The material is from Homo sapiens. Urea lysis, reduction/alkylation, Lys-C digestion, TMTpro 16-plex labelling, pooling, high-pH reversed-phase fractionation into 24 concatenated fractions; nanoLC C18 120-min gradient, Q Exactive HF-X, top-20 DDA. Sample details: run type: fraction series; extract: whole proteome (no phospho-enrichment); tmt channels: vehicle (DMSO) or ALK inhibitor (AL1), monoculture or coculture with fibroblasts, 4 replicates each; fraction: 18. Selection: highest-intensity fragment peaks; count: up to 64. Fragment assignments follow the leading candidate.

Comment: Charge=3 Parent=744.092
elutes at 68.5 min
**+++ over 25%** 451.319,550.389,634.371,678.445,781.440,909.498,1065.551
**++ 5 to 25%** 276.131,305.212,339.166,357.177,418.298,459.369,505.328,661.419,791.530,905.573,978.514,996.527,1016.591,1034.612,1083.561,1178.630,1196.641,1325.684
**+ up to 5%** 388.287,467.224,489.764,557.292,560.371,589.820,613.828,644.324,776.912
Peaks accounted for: 276.13 (internal FQ); 305.21 (cleaved tag); 339.17 (internal IEN-H2O); 357.18 (internal IEN); 418.30 (b1); 451.32 (y1); 505.33 (b2); 550.39 (y2); 634.37 (b3); 661.42 (y3-NH3); 678.45 (y3); 781.44 (b4); 791.53 (y4); 905.57 (y5); 909.50 (b5); 978.51 (b6-H2O); 996.53 (b6); 1034.61 (y6); 1065.55 (b7-H2O); 1083.56 (b7); 1178.63 (b8-H2O); 1196.64 (b8); 1325.68 (b9)
Matches:
#1 [TMTpro]-ISEFQSSIENLQVK[TMTpro] (0.99)
Calculated monoisotopic mass: 2229.2502 Da
Share of listed intensity explained: 95%
Cleavages seen: 13 of 13
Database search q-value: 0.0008
Protein: Guanine nucleotide exchange factor VAV2 (VAV2, P52735)
Residues: 386-399